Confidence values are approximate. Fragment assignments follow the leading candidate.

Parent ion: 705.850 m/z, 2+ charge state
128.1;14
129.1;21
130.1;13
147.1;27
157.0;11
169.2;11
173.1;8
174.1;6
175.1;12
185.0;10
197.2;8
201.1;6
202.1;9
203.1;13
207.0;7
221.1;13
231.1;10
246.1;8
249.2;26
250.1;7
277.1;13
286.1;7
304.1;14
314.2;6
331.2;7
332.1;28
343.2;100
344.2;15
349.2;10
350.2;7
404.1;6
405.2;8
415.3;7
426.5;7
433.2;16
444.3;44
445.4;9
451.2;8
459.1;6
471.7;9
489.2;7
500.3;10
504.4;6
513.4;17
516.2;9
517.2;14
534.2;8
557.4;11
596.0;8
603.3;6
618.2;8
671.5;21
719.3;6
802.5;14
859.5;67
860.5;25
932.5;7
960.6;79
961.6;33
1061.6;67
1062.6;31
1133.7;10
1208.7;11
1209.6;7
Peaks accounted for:
147.1  y1
246.1  y2
343.2  y3
444.3  y4
557.4  y5
671.5  y6
802.5  y7
859.5  y8
960.6  y9
1061.6  y10
1208.7  y11
203.1  b2
350.2  b3
451.2  b4
129.1  y1-H2O
596.0  y11-H2O²⁺
185.0  b2-H2O
332.1  b3-H2O
433.2  b4-H2O
534.2  b5-H2O
175.1  a2
445.4  y4 M+1
860.5  y8 M+1
961.6  y9 M+1
1062.6  y10 M+1
1209.6  y11 M+1
Best hit: N(deam)SFTTGMNITPVK (0.95)
Modifications: deamidation on N1 | Chemical formula: C61H99N15O21S | Theoretical neutral mass: 1409.6861 Da | Matched intensity: 65% | Taxon: Ruminiclostridium cellulolyticum | Observed mass: 1409.685 Da | Order taken from the database: N1-S2

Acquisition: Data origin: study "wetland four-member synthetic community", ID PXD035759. Sample conditions: organism: Ruminiclostridium cellulolyticum + Desulfovibrio vulgaris + Methanospirillum hungatei + Methanosaeta concilii; strain: H10 + Hildenborough + JF-1 + GP6; material: cells (quad-culture cell pellet); medium: modified VM medium with 10 g/L cellulose. Digestion was done with trypsin. Instrument: LTQ Orbitrap Elite (fragmentation by HCD). MS2 resolution: low (0.5 m/z tolerance).